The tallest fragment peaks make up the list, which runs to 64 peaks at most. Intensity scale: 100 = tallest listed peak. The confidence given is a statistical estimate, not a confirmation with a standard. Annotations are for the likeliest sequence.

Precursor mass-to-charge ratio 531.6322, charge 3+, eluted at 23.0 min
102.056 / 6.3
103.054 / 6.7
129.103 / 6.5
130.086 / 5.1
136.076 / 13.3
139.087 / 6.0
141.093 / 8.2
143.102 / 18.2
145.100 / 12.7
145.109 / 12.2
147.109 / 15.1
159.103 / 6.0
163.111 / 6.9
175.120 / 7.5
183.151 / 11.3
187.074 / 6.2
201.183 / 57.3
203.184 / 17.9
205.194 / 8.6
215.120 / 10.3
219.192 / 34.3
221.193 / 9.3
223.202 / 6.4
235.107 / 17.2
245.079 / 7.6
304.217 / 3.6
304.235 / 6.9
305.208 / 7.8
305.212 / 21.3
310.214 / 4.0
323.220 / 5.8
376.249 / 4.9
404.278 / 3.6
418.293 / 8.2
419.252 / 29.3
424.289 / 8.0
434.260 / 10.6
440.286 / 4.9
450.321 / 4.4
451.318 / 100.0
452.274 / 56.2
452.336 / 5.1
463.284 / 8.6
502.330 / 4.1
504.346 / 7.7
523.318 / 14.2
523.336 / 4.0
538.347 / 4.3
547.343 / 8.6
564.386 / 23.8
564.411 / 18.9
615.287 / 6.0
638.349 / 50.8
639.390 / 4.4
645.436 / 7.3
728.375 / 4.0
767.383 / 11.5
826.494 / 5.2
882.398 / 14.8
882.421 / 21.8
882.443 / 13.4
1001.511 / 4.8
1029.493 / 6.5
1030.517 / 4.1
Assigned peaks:
y1 451.318
y2 564.411
y4 826.494
b1 452.274
b2 523.318
b3 638.349
b4 767.383
b5 882.421
b6 1029.493
a1 424.289
immonium E 102.056
cleaved tag 305.212
Interpretation: (itraq8)-FADEN(deam)FIK(itraq8) [high]
Modifications: an iTRAQ 8-plex tag on the N-terminus, deamidation on N5 and an iTRAQ 8-plex tag on K8 | Theoretical neutral mass: 1591.8707 Da | Intensity explained: 38% | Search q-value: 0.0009

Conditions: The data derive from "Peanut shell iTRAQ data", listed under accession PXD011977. Derived from Arachis hypogaea. Experimental condition: run type: fraction series; material: shell; extract: high-pH reversed-phase peptide fraction; itraq channels: mixed treatment conditions. The protein sample was treated with trypsin for digestion. Instrument for these spectra: TripleTOF 5600.